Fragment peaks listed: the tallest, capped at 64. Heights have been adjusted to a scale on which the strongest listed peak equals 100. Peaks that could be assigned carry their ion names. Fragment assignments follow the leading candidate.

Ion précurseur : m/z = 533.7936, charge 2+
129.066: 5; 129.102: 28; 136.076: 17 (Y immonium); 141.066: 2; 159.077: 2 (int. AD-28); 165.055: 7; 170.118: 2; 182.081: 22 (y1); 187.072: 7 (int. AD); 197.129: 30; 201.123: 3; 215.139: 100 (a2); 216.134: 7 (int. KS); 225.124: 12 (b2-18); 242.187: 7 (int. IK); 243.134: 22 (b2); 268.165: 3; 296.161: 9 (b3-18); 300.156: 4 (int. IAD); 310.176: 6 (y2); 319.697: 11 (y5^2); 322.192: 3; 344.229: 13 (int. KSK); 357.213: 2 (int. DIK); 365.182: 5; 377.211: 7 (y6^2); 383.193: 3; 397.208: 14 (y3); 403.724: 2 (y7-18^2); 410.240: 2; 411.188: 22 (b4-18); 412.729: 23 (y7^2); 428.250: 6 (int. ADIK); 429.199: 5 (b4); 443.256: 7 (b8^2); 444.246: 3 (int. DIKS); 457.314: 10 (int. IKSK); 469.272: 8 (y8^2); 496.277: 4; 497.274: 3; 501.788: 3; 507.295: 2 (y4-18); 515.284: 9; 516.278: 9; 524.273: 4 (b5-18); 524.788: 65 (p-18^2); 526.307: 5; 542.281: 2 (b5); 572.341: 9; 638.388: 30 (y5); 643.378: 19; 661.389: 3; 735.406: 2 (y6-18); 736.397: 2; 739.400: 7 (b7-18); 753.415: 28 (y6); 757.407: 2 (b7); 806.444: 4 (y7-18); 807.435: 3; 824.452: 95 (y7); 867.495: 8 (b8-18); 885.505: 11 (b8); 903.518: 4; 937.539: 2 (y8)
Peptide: EIADIKSKY (near certain)
Formula: C48H79N11O16
Theoretical neutral mass: 1065.5706 Da
Species: Homo sapiens
Observed mass: 1065.573 Da
Residues the ladder does not order: none

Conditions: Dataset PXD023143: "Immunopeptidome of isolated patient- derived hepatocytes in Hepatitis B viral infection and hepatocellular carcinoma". Material from Homo sapiens was analysed. The sample: extract: HLA-I bound peptides (immunoprecipitation). Take into account that no protease digestion was applied to these peptides. Instrument: Orbitrap Fusion Lumos (fragmentation by HCD).